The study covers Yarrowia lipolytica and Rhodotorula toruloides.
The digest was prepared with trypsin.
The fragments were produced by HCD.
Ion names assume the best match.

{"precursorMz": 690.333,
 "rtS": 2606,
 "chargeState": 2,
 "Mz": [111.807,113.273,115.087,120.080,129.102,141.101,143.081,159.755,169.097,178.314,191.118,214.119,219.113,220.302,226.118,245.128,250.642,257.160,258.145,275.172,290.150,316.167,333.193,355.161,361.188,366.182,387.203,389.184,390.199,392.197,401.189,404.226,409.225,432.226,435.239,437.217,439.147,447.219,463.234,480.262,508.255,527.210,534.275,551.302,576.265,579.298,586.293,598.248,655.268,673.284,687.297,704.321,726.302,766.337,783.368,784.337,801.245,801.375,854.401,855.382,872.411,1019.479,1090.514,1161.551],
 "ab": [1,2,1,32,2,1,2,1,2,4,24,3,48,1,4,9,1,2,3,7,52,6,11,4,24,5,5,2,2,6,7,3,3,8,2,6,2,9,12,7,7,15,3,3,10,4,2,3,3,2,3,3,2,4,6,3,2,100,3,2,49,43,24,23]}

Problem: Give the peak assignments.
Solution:
275.172 → y2+
390.199 → y3+
447.219 → y4+
576.265 → y5+
704.321 → y6+
801.375 → y7+
401.189 → y7++
872.411 → y8+
1019.479 → y9+
1090.514 → y10+
1161.551 → y11+
219.113 → b2+
290.150 → b3+
361.188 → b4+
508.255 → b5+
579.298 → b6+
129.102 → y1-H2O+
257.160 → y2-H2O+
258.145 → y2-NH3+
687.297 → y6-NH3+
783.368 → y7-H2O+
854.401 → y8-H2O+
855.382 → y8-NH3+
191.118 → a2+
333.193 → a4+
480.262 → a5+
115.087 → int AA-CO
141.101 → int AP-CO
143.081 → int AA
169.097 → int AP
214.119 → int AAA
226.118 → int PQ
316.167 → int FAP
355.161 → int PQE
387.203 → int AFAP
527.210 → int PQEGD
655.268 → int PQEGDQ
120.080 → imm. F

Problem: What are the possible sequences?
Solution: FAAAFAPQEGDQK
Probability: 99%

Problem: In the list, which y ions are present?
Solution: y2, y3, y4, y5, y6, y7, y8, y9, y10 and y11.

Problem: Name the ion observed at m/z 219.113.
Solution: Peak at m/z 219.113, assigned b2+: the first 2 residues (FA), charge 1+.

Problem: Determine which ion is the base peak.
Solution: At m/z 801.375: y7+, corresponding to the last 7 residues (PQEGDQK), charge 1+.

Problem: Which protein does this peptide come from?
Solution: RHTO0S03e02586g1_1 (RHTO0S_03e02586g, A0A061AKJ5, Rhodotorula toruloides), residues 134 to 146 (other genes whose proteins hold it: 2).